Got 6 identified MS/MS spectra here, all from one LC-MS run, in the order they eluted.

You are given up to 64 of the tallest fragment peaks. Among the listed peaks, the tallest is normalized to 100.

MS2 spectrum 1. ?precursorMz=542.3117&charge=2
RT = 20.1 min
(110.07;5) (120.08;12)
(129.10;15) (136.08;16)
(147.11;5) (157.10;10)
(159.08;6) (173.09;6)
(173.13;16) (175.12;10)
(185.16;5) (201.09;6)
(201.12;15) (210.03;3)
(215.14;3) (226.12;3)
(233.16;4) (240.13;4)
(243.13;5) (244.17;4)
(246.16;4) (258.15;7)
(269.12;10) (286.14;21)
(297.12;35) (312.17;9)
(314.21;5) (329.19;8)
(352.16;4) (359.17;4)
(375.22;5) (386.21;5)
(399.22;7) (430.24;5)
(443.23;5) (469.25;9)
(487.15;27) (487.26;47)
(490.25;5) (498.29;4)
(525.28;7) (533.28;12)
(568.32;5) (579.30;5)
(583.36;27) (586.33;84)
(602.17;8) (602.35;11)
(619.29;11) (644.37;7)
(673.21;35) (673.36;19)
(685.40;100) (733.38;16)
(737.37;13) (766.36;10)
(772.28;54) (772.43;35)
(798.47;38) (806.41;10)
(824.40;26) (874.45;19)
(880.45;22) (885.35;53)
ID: GVEIVVGTPGR
How sure: 0.99
Elemental formula: C47H82N14O15
Share of listed intensity explained: 34%
Annotation:
(110.07;5) [?] (120.08;12) [?]
(129.10;15) [a2] (136.08;16) [?]
(147.11;5) [?] (157.10;10) [b2]
(159.08;6) [?] (173.09;6) [?]
(173.13;16) [?] (175.12;10) [y1]
(185.16;5) [?] (201.09;6) [?]
(201.12;15) [?] (210.03;3) [?]
(215.14;3) [?] (226.12;3) [?]
(233.16;4) [?] (240.13;4) [?]
(243.13;5) [?] (244.17;4) [?]
(246.16;4) [?] (258.15;7) [a3]
(269.12;10) [?] (286.14;21) [b3]
(297.12;35) [?] (312.17;9) [y3-NH3]
(314.21;5) [?] (329.19;8) [y3]
(352.16;4) [?] (359.17;4) [?]
(375.22;5) [?] (386.21;5) [?]
(399.22;7) [b4] (430.24;5) [y4]
(443.23;5) [?] (469.25;9) [y5-H2O]
(487.15;27) [?] (487.26;47) [y5]
(490.25;5) [?] (498.29;4) [b5]
(525.28;7) [?] (533.28;12) [?]
(568.32;5) [y6-H2O] (579.30;5) [?]
(583.36;27) [?] (586.33;84) [y6]
(602.17;8) [?] (602.35;11) [?]
(619.29;11) [?] (644.37;7) [?]
(673.21;35) [?] (673.36;19) [?]
(685.40;100) [y7] (733.38;16) [?]
(737.37;13) [?] (766.36;10) [?]
(772.28;54) [?] (772.43;35) [?]
(798.47;38) [?] (806.41;10) [?]
(824.40;26) [?] (874.45;19) [?]
(880.45;22) [?] (885.35;53) [?]

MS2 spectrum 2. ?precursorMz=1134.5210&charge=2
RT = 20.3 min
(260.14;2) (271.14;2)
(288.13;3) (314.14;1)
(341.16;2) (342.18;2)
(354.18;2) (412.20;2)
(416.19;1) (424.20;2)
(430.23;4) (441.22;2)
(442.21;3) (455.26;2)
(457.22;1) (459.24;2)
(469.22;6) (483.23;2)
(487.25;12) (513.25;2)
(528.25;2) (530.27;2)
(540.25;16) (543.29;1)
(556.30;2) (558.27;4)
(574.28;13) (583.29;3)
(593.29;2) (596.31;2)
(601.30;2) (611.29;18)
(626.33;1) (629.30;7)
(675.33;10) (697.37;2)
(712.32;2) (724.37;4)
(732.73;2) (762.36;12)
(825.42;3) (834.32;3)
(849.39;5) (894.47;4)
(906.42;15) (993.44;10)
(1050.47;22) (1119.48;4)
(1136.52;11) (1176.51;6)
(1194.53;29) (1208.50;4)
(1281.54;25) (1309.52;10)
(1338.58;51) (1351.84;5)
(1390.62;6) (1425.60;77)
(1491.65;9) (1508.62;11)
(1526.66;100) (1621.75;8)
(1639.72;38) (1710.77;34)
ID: TWAGAAALTSGSGSGSGSSTSGPDAK
How sure: 0.99
Elemental formula: C92H146N28O39
Share of listed intensity explained: 85%
Annotation:
(260.14;2) [a2] (271.14;2) [internal AGAA]
(288.13;3) [b2] (314.14;1) [?]
(341.16;2) [b3-H2O] (342.18;2) [?]
(354.18;2) [?] (412.20;2) [?]
(416.19;1) [b4] (424.20;2) [?]
(430.23;4) [y4] (441.22;2) [?]
(442.21;3) [?] (455.26;2) [?]
(457.22;1) [?] (459.24;2) [?]
(469.22;6) [b5-H2O] (483.23;2) [?]
(487.25;12) [y5] (513.25;2) [?]
(528.25;2) [?] (530.27;2) [a6]
(540.25;16) [b6-H2O] (543.29;1) [?]
(556.30;2) [?] (558.27;4) [b6]
(574.28;13) [y6] (583.29;3) [?]
(593.29;2) [?] (596.31;2) [?]
(601.30;2) [?] (611.29;18) [b7-H2O]
(626.33;1) [?] (629.30;7) [b7]
(675.33;10) [y7] (697.37;2) [?]
(712.32;2) [?] (724.37;4) [b8-H2O]
(732.73;2) [?] (762.36;12) [y8]
(825.42;3) [b9-H2O] (834.32;3) [?]
(849.39;5) [y9] (894.47;4) [?]
(906.42;15) [y10] (993.44;10) [y11]
(1050.47;22) [y12] (1119.48;4) [y13-H2O]
(1136.52;11) [?] (1176.51;6) [y14-H2O]
(1194.53;29) [y14] (1208.50;4) [?]
(1281.54;25) [y15] (1309.52;10) [?]
(1338.58;51) [y16] (1351.84;5) [?]
(1390.62;6) [?] (1425.60;77) [y17]
(1491.65;9) [?] (1508.62;11) [y18-H2O]
(1526.66;100) [y18] (1621.75;8) [y19-H2O]
(1639.72;38) [y19] (1710.77;34) [y20]

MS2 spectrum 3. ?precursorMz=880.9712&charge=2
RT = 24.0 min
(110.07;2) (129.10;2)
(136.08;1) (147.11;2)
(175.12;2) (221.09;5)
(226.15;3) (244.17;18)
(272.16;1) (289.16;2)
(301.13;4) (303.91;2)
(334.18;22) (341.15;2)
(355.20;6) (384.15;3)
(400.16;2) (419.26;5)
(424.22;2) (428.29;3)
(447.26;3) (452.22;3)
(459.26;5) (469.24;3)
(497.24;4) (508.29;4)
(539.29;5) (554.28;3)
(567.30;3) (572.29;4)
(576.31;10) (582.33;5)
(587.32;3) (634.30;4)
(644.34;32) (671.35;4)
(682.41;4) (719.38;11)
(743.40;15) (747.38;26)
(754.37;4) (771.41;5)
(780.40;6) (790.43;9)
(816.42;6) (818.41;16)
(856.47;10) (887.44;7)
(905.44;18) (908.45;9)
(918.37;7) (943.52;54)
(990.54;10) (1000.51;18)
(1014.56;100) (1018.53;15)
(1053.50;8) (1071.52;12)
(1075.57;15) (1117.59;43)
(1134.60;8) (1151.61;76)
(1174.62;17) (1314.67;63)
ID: YGLIYHASLVGQSQPK
How sure: 0.99
Elemental formula: C81H125N21O23
Share of listed intensity explained: 83%
Annotation:
(110.07;2) [imm H] (129.10;2) [y1-H2O]
(136.08;1) [imm Y] (147.11;2) [y1]
(175.12;2) [?] (221.09;5) [b2]
(226.15;3) [y2-H2O] (244.17;18) [y2]
(272.16;1) [?] (289.16;2) [?]
(301.13;4) [internal YH] (303.91;2) [?]
(334.18;22) [b3] (341.15;2) [?]
(355.20;6) [y3-NH3] (384.15;3) [?]
(400.16;2) [?] (419.26;5) [a4]
(424.22;2) [?] (428.29;3) [?]
(447.26;3) [b4] (452.22;3) [?]
(459.26;5) [y4] (469.24;3) [?]
(497.24;4) [?] (508.29;4) [?]
(539.29;5) [?] (554.28;3) [?]
(567.30;3) [y11-H2O++] (572.29;4) [?]
(576.31;10) [y11++] (582.33;5) [?]
(587.32;3) [y5] (634.30;4) [?]
(644.34;32) [y6] (671.35;4) [?]
(682.41;4) [?] (719.38;11) [a6]
(743.40;15) [y7] (747.38;26) [b6]
(754.37;4) [?] (771.41;5) [?]
(780.40;6) [?] (790.43;9) [y15-H2O++]
(816.42;6) [?] (818.41;16) [b7]
(856.47;10) [y8] (887.44;7) [b8-H2O]
(905.44;18) [b8] (908.45;9) [?]
(918.37;7) [?] (943.52;54) [y9]
(990.54;10) [a9] (1000.51;18) [b9-H2O]
(1014.56;100) [y10] (1018.53;15) [b9]
(1053.50;8) [?] (1071.52;12) [?]
(1075.57;15) [?] (1117.59;43) [b10]
(1134.60;8) [y11-NH3] (1151.61;76) [y11]
(1174.62;17) [b11] (1314.67;63) [y12]

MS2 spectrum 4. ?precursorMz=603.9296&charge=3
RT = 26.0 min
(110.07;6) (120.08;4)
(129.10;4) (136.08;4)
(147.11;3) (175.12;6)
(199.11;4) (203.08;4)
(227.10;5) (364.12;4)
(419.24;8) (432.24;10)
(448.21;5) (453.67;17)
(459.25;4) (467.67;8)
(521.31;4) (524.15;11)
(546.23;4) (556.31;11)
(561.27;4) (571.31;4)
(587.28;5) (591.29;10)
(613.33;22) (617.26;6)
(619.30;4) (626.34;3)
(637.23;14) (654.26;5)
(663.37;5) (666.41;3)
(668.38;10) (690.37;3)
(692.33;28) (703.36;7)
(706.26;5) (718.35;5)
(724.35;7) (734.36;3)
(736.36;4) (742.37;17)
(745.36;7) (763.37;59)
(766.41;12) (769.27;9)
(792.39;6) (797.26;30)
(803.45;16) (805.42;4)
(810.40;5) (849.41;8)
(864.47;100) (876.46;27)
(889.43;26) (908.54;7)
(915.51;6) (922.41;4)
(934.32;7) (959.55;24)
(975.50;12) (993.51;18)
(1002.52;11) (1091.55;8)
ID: (pyro)-QDHC(cam)LC(cam)HLATGDMLR
How sure: 0.99
Elemental formula: C73H116N24O24S3
Share of listed intensity explained: 34%
Annotation:
(110.07;6) [imm H] (120.08;4) [?]
(129.10;4) [?] (136.08;4) [?]
(147.11;3) [?] (175.12;6) [y1]
(199.11;4) [?] (203.08;4) [?]
(227.10;5) [?] (364.12;4) [b3]
(419.24;8) [y3] (432.24;10) [?]
(448.21;5) [?] (453.67;17) [?]
(459.25;4) [?] (467.67;8) [b7++]
(521.31;4) [?] (524.15;11) [b4]
(546.23;4) [?] (556.31;11) [?]
(561.27;4) [?] (571.31;4) [?]
(587.28;5) [y10++] (591.29;10) [y5]
(613.33;22) [?] (617.26;6) [?]
(619.30;4) [?] (626.34;3) [?]
(637.23;14) [b5] (654.26;5) [?]
(663.37;5) [?] (666.41;3) [?]
(668.38;10) [?] (690.37;3) [?]
(692.33;28) [y6] (703.36;7) [?]
(706.26;5) [?] (718.35;5) [?]
(724.35;7) [?] (734.36;3) [?]
(736.36;4) [?] (742.37;17) [?]
(745.36;7) [y7-H2O] (763.37;59) [y7]
(766.41;12) [?] (769.27;9) [a6]
(792.39;6) [?] (797.26;30) [b6]
(803.45;16) [?] (805.42;4) [?]
(810.40;5) [?] (849.41;8) [?]
(864.47;100) [?] (876.46;27) [y8]
(889.43;26) [?] (908.54;7) [?]
(915.51;6) [?] (922.41;4) [?]
(934.32;7) [b7] (959.55;24) [?]
(975.50;12) [?] (993.51;18) [?]
(1002.52;11) [?] (1091.55;8) [?]

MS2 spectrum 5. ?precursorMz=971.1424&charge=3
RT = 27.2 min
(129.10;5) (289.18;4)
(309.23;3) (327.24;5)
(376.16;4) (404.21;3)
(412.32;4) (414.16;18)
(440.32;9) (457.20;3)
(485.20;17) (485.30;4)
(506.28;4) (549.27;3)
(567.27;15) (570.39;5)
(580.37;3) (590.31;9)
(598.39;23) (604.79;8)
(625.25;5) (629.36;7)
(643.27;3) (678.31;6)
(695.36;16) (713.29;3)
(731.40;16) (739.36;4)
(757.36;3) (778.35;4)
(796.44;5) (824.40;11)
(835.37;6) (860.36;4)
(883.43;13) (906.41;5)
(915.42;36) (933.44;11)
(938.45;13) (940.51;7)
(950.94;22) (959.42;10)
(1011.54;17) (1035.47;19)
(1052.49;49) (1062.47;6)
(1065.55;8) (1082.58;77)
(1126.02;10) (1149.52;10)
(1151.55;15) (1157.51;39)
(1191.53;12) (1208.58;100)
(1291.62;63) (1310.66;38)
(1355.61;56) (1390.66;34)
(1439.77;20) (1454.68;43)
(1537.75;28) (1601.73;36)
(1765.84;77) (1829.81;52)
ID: KVVISAPSNDAPMFVM(ox)GVNNEKYDAAK
How sure: 0.99
Elemental formula: C127H203N33O41S2
Share of listed intensity explained: 85%
Annotation:
(129.10;5) [y1-H2O] (289.18;4) [y3]
(309.23;3) [b3-H2O] (327.24;5) [b3]
(376.16;4) [internal PMF] (404.21;3) [y4]
(412.32;4) [a4] (414.16;18) [internal PSND]
(440.32;9) [b4] (457.20;3) [internal VNNE]
(485.20;17) [internal PSNDA] (485.30;4) [?]
(506.28;4) [b10++] (549.27;3) [y5-H2O]
(567.27;15) [y5] (570.39;5) [a6]
(580.37;3) [b6-H2O] (590.31;9) [b12++]
(598.39;23) [b6] (604.79;8) [y11++]
(625.25;5) [?] (629.36;7) [?]
(643.27;3) [?] (678.31;6) [y12++]
(695.36;16) [y6] (713.29;3) [?]
(731.40;16) [?] (739.36;4) [?]
(757.36;3) [?] (778.35;4) [?]
(796.44;5) [?] (824.40;11) [y7]
(835.37;6) [?] (860.36;4) [?]
(883.43;13) [y16-CH4SO++] (906.41;5) [y16-H2O++]
(915.42;36) [y16++] (933.44;11) [?]
(938.45;13) [y8] (940.51;7) [?]
(950.94;22) [y17++] (959.42;10) [?]
(1011.54;17) [b10] (1035.47;19) [y9-NH3]
(1052.49;49) [y9] (1062.47;6) [?]
(1065.55;8) [b11-NH3] (1082.58;77) [b11]
(1126.02;10) [?] (1149.52;10) [?]
(1151.55;15) [y10] (1157.51;39) [y21++]
(1191.53;12) [y11-NH3] (1208.58;100) [y11]
(1291.62;63) [y12-CH4SO] (1310.66;38) [b13]
(1355.61;56) [y12] (1390.66;34) [?]
(1439.77;20) [?] (1454.68;43) [y13]
(1537.75;28) [y14-CH4SO] (1601.73;36) [y14]
(1765.84;77) [y16-CH4SO] (1829.81;52) [y16]

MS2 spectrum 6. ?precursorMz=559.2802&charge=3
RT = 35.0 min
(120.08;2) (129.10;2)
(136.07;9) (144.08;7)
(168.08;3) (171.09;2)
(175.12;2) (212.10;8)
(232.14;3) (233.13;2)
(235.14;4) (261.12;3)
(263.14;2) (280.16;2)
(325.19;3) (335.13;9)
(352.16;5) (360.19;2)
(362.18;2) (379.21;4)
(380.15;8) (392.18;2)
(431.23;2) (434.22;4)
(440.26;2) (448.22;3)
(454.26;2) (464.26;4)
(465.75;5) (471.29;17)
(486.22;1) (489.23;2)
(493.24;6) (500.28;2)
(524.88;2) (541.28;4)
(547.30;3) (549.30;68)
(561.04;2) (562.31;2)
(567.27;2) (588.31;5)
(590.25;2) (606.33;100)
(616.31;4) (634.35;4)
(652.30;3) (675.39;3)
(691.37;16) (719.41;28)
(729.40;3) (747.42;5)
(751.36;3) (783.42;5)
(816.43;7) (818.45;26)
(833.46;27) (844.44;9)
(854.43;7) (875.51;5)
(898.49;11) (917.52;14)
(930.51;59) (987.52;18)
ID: YVEPYVAYGYPNLK
How sure: 0.90
Elemental formula: C82H114N16O22
Share of listed intensity explained: 13%
Annotation:
(120.08;2) [?] (129.10;2) [y1-H2O]
(136.07;9) [imm Y] (144.08;7) [?]
(168.08;3) [?] (171.09;2) [?]
(175.12;2) [?] (212.10;8) [?]
(232.14;3) [?] (233.13;2) [?]
(235.14;4) [a2] (261.12;3) [?]
(263.14;2) [b2] (280.16;2) [?]
(325.19;3) [?] (335.13;9) [?]
(352.16;5) [?] (360.19;2) [?]
(362.18;2) [?] (379.21;4) [?]
(380.15;8) [?] (392.18;2) [b3]
(431.23;2) [?] (434.22;4) [?]
(440.26;2) [?] (448.22;3) [?]
(454.26;2) [y4-NH3] (464.26;4) [?]
(465.75;5) [?] (471.29;17) [y4]
(486.22;1) [?] (489.23;2) [b4]
(493.24;6) [?] (500.28;2) [?]
(524.88;2) [?] (541.28;4) [?]
(547.30;3) [?] (549.30;68) [?]
(561.04;2) [?] (562.31;2) [?]
(567.27;2) [?] (588.31;5) [?]
(590.25;2) [?] (606.33;100) [?]
(616.31;4) [?] (634.35;4) [y5]
(652.30;3) [b5] (675.39;3) [?]
(691.37;16) [y6] (719.41;28) [?]
(729.40;3) [?] (747.42;5) [?]
(751.36;3) [b6] (783.42;5) [?]
(816.43;7) [?] (818.45;26) [?]
(833.46;27) [?] (844.44;9) [?]
(854.43;7) [y7] (875.51;5) [?]
(898.49;11) [?] (917.52;14) [?]
(930.51;59) [?] (987.52;18) [?]
Likely also present: QGPNLGGLFGR, 2+, precursor 558.30. Ions: 175.12 y1, 232.14 y2, 379.21 y3, 606.33 y6, 719.41 y7, 833.46 y8, 930.51 y9, 987.52 y10

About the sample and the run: Organism(s): Polytomella sp. SAG 198.80. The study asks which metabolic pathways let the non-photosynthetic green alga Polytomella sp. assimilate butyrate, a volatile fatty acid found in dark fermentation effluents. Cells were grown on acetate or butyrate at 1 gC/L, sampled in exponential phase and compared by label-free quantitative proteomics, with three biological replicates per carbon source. Total cell proteins stacked in 12% SDS-PAGE, in-gel trypsin digestion; nanoLC-MS/MS on Ultimate 3000 RSLCnano with C18 column (80 min gradient) and Q Exactive HF; label-free MS1 quantification. Conditions of this sample: strain: SAG 198.80; material: cells; medium: HAP medium with acetate (1 gC/L); time: exponential growth phase. Digest: trypsin. Mass spectrometer: Q Exactive HF.